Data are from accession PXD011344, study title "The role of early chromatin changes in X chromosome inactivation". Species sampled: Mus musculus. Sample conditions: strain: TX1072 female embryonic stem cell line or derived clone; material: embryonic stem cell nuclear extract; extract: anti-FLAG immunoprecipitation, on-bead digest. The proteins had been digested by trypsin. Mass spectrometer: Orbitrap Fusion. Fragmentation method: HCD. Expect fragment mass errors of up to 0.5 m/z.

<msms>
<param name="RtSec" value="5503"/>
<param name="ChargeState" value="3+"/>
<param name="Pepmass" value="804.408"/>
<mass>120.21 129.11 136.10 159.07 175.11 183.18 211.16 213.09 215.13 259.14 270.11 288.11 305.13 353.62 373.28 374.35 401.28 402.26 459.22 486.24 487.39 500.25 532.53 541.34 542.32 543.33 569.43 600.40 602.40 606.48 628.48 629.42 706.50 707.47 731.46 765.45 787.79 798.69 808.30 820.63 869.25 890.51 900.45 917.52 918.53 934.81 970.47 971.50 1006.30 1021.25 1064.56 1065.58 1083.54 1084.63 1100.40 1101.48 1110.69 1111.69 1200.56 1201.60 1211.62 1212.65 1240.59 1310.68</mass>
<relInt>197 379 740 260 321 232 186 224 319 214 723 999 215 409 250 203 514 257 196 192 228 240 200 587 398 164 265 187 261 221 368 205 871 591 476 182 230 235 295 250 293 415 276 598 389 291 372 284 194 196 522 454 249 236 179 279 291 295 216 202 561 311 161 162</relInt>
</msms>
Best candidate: EIQDKLDQMVFFWEDIKAR [confident]
Chemical formula: C110H167N27O32S; Share of listed intensity explained: 36%; Precursor neutral mass: 2410.202 Da
What each peak is: 120.21 imm F, 159.07 imm W, 175.11 y1, 215.13 a2, 459.22 y7^2, 486.24 b4, 487.39 y4, 602.40 y5, 606.48 y9^2, 731.46 y6, 798.69 precursor-H2O^3, 900.45 y7-NH3, 917.52 y7, 918.53 y7 M+1, 970.47 b8, 971.50 b8 M+1, 1021.25 y16^2, 1064.56 y8, 1083.54 b17^2 or b9-H2O, 1101.48 b9, 1200.56 b10, 1201.60 b10 M+1, 1211.62 y9, 1212.65 y9 M+1, 1310.68 y10